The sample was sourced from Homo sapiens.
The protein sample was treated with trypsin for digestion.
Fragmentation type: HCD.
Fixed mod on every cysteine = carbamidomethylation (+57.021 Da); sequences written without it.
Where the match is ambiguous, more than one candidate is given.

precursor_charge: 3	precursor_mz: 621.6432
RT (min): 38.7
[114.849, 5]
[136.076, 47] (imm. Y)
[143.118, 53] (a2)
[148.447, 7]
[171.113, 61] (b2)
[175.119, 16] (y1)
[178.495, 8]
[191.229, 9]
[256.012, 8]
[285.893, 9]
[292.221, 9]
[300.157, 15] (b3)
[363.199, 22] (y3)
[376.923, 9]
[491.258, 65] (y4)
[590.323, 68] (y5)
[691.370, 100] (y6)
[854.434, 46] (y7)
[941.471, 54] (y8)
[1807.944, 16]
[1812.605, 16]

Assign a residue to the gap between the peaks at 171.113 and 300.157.
The distance between the peaks is 129.044, which fits the residue mass of glutamate (E), 129.043.

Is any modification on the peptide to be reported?
No, there is none to report.

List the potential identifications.
* AVEFSTSSLSYTVQSTR (confidence 99%)